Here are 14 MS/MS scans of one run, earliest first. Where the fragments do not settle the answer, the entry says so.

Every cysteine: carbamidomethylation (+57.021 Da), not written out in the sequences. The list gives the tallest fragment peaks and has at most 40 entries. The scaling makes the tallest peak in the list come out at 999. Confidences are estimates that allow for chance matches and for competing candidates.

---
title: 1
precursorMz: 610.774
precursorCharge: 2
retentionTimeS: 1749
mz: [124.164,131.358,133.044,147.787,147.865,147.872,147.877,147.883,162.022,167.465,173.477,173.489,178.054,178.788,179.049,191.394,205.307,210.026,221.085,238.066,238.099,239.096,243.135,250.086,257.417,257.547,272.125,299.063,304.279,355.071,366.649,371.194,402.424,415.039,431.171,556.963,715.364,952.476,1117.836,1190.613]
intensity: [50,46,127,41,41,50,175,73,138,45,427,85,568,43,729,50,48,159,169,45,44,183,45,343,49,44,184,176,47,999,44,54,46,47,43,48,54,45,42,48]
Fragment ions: 179.049 = y1+, 250.086 = y2+, 272.125 = b3+, 371.194 = b4+, 431.171 = int. CAQA, 133.044 = imm. C(cam)
Call: VGDVVCAQAAAC
Chance of being right: 85%
Formula: C48H81N15O18S2; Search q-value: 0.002; Precursor neutral mass: 1219.533 Da; Order taken from the database: V1-D3, V5-A10

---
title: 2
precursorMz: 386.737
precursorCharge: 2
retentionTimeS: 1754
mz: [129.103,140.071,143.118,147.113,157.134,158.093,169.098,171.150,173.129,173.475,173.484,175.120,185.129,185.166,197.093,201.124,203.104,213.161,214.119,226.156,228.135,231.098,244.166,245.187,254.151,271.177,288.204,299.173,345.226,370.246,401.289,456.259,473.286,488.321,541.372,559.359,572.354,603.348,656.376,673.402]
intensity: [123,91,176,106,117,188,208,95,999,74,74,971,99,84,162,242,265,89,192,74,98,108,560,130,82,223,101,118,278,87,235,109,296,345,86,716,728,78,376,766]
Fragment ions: 175.120 = y1+, 288.204 = y2+, 401.289 = y3+, 488.321 = y4+, 559.359 = y5+, 673.402 = y6+, 214.119 = b2+, 158.093 = y1-NH3+, 271.177 = y2-NH3+, 656.376 = y6-NH3+, 197.093 = b2-NH3+, 173.129 = int. SL-CO, 201.124 = int. SL
Call: VNASLIR
Chance of being right: 98%
Formula: C33H61N11O10; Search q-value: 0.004; Precursor neutral mass: 771.459 Da; Order taken from the database: none

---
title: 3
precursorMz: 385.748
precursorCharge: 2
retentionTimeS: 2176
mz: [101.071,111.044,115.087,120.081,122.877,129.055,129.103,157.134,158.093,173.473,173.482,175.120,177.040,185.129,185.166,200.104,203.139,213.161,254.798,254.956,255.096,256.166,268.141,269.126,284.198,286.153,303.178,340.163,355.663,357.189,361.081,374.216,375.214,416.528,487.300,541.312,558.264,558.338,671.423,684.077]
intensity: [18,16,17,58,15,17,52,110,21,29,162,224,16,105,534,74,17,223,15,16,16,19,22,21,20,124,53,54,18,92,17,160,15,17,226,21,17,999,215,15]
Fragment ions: 175.120 = y1+, 303.178 = y2+, 374.216 = y3+, 487.300 = y4+, 558.338 = y5+, 671.423 = y6+, 213.161 = b2+, 284.198 = b3+, 158.093 = y1-NH3+, 286.153 = y2-NH3+, 357.189 = y3-NH3+, 541.312 = y5-NH3+, 185.166 = a2+, 157.134 = int. LA-CO, 185.129 = int. LA, 200.104 = int. AQ, 256.166 = int. ALA, 101.071 = imm. Q
Call: VLALAQR
Chance of being right: 95%
Formula: C34H63N11O9; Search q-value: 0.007; Precursor neutral mass: 769.481 Da; Order taken from the database: none

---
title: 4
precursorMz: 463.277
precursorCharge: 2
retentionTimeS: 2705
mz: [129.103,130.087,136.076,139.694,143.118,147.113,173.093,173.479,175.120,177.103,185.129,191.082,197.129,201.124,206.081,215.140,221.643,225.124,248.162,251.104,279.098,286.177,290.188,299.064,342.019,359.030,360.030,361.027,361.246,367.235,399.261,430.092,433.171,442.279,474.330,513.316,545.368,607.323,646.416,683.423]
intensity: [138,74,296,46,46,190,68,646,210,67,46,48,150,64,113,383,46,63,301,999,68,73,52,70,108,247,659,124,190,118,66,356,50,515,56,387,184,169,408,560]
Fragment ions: 175.120 = y1+, 442.279 = y4+, 221.643 = y4++, 513.316 = y5+, 683.423 = y7+, 225.124 = b2-H2O+, 215.140 = a2+
Call: ELGLAPVAR
Chance of being right: 80%
Precursor neutral mass: 924.539 Da
Apparently also in the isolation window: DYTAILTK (2+), giving 147.113 = y1+, 248.162 = y2+, 279.098 = b2+, 361.246 = y3+, 474.330 = y4+, 545.368 = y5+, 646.416 = y6+

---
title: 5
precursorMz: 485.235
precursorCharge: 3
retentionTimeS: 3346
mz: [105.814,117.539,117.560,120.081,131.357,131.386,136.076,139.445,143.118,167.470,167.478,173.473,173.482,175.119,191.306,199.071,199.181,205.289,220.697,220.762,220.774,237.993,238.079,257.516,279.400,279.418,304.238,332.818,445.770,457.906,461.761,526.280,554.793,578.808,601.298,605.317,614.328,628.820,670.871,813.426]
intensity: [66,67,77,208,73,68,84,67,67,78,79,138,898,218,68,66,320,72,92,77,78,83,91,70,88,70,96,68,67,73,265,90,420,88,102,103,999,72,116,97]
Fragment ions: 175.119 = y1+, 461.761 = y7++, 526.280 = y8++, 554.793 = y9++, 605.317 = y10++, 136.076 = imm. Y
Call: EDTGESYRDIIR
Chance of being right: 90%
Formula: C60H96N18O24; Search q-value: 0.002; Precursor neutral mass: 1452.683 Da; Order taken from the database: E1-D2, S6-I11

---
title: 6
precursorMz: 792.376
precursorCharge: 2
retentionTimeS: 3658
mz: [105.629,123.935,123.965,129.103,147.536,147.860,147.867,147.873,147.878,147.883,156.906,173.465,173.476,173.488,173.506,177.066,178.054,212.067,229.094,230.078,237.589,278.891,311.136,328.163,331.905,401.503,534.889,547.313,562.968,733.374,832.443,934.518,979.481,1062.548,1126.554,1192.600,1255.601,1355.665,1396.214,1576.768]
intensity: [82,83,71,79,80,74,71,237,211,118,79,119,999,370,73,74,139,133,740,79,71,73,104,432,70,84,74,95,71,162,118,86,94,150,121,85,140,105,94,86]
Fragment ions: none
Call: none found
Precursor neutral mass: 1582.737 Da
Some peaks fit a peptide that may have been co-isolated: NNVEFM(ox)VADEASLK (2+), giving 229.094 = b2+, 328.163 = b3+, 547.313 = y5+, 733.374 = y7+, 832.443 = y8+, 979.481 = y9+

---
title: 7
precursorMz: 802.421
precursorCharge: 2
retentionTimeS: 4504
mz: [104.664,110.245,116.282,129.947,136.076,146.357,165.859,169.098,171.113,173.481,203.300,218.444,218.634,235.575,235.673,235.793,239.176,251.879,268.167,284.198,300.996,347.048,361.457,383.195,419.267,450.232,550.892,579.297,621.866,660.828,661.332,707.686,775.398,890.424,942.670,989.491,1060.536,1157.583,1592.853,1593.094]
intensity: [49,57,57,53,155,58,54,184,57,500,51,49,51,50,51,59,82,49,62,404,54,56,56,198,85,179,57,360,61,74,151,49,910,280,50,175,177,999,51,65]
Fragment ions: none
Call: no confident match
Precursor neutral mass: 1602.827 Da

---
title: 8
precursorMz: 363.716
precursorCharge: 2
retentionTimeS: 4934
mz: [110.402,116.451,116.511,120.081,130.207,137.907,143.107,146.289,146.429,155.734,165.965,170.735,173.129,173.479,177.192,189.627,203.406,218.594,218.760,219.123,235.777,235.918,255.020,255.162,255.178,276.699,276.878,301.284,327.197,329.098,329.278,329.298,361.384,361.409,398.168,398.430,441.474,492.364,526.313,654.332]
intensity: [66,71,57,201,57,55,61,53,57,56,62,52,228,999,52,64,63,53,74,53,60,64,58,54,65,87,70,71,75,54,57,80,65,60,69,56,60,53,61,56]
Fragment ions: none
Call: not identified
Precursor neutral mass: 725.417 Da

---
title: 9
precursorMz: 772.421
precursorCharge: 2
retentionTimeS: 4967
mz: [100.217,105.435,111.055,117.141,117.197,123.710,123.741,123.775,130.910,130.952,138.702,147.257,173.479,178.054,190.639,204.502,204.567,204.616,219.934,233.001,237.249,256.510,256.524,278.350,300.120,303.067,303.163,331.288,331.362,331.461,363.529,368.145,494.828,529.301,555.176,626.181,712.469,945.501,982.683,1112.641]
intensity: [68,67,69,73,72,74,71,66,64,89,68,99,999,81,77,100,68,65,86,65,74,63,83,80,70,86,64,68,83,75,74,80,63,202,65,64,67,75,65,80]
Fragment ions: 945.501 = y8+
Call: KEDLLLSDEVLNR
Chance of being right: 60%
Precursor neutral mass: 1542.827 Da

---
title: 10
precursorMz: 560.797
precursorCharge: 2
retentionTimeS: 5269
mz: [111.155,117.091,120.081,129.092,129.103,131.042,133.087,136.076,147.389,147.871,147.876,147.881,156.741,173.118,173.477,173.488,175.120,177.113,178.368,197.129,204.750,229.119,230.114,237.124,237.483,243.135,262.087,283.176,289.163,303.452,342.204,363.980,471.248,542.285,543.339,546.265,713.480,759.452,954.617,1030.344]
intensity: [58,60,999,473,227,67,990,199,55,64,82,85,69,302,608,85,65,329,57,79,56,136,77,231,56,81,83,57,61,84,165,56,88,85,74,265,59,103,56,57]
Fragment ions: 237.124 = y2+, 229.119 = b2+, 342.204 = b3+, 471.248 = int. DIIE, 120.081 = imm. F
Call: LDIIEATQFA
Chance of being right: 45%
Precursor neutral mass: 1119.579 Da

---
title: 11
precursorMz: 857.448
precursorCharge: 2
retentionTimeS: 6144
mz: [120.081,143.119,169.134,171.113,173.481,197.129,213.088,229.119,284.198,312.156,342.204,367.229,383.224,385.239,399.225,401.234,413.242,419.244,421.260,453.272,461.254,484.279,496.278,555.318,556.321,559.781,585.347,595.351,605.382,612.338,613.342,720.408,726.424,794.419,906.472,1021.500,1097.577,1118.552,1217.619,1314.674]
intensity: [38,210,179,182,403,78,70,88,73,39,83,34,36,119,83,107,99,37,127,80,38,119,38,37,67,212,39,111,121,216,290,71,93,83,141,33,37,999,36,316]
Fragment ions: none
Call: no peptide assigned
Precursor neutral mass: 1712.881 Da

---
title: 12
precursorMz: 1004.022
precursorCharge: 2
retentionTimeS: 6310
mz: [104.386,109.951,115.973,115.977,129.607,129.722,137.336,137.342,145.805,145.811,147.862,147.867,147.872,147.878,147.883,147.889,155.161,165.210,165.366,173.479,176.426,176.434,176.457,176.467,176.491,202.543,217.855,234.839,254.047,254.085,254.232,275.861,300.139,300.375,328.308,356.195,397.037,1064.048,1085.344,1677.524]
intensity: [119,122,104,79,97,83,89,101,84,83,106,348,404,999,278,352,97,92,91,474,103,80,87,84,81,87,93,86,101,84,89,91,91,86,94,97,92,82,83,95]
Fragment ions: none
Call: unknown
Precursor neutral mass: 2006.029 Da

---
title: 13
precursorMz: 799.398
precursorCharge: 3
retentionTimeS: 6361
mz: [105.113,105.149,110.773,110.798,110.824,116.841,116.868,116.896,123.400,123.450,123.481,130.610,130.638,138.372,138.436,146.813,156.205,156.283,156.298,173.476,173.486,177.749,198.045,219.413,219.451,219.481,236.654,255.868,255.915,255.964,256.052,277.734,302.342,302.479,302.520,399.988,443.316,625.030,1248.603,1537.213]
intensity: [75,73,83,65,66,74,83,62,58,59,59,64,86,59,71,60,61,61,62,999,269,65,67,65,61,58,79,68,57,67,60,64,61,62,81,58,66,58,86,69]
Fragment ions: 1248.603 = y12+
Call: TAYADVTIVDVPFDAGWATAANK
Chance of being right: 40%
Precursor neutral mass: 2395.172 Da

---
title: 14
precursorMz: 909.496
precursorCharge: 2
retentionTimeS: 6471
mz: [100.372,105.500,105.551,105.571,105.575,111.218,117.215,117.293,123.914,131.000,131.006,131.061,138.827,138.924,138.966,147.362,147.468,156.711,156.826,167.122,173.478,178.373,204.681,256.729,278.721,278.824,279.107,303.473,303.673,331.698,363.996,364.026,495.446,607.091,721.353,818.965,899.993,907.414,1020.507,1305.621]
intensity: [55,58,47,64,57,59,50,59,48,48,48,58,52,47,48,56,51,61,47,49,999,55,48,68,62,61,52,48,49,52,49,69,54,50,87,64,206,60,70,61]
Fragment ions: none
Call: unknown
Precursor neutral mass: 1816.977 Da

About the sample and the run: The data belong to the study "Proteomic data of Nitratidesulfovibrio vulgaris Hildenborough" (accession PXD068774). The sample derives from Nitratidesulfovibrio vulgaris str. Hildenborough. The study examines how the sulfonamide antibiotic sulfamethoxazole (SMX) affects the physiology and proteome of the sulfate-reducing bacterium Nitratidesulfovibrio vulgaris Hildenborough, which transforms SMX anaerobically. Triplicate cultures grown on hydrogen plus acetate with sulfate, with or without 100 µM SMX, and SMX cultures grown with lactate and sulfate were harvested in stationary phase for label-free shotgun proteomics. The sample: strain: Hildenborough DSM 644; material: whole cell pellet; treatment: no sulfamethoxazole; dose: 0 µM; medium: hydrogen, acetate, sulfate; time: day 31, late stationary phase; extract: tryptic digest of crude extract. Digestion of the proteins employed trypsin. MS instrument: Orbitrap Fusion | fragmentation: HCD.